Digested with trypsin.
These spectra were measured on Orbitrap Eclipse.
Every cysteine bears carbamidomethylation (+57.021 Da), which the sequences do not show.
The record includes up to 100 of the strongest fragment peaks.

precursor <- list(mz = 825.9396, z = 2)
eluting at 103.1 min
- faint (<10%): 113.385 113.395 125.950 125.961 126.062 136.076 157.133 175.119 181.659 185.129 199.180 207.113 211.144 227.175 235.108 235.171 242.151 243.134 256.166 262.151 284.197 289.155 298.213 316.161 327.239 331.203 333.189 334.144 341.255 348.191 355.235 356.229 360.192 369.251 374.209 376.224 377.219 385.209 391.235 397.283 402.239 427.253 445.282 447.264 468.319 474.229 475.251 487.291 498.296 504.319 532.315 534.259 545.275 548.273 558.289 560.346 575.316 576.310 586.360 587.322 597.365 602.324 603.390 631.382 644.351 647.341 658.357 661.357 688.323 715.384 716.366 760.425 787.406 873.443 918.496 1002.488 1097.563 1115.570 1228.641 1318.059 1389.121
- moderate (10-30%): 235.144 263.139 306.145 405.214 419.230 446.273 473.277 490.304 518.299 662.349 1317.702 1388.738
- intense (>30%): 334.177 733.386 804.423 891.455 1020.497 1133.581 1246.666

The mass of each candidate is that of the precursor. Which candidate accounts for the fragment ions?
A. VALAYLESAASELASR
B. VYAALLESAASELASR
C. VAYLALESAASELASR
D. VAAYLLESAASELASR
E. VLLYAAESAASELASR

Answer: B
b and y ion matches: 17 for A, 21 for B, 18 for C, 18 for D and 14 for E.

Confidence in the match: confident, 99%
Interpreted peaks: 175.119: y1 +R; 262.151: y2 +S; 333.189: y3 +A; 446.273: y4 +L; 575.316: y5 +E; 662.349: y6 +S; 733.386: y7 +A; 804.423: y8 +A; 891.455: y9 +S; 1020.497: y10 +E; 1133.581: y11 +L; 1246.666: y12 +L; 1317.702: y13 +A; 1388.738: y14 +A; 263.139: b2 +VY; 334.177: b3 +A; 405.214: b4 +A; 518.299: b5 +L; 631.382: b6 +L; 760.425: b7 +E; 918.496: b9 +SA; 558.289: y5-17; 873.443: y9-18; 1002.488: y10-18; 1115.570: y11-18; 235.144: a2; 377.219: a4; 490.304: a5; 603.390: a6; 157.133: AL-28 internal; 185.129: AL internal; 199.180: LL-28 internal; 207.113: YA-28 internal; 227.175: LL internal; 235.108: YA internal; 243.134: LE internal; 256.166: AAL internal; 298.213: ALL internal; 306.145: YAA internal; 369.251: AALL internal; 419.230: YAAL internal; 427.253: ALLE internal; 136.076: imm. Y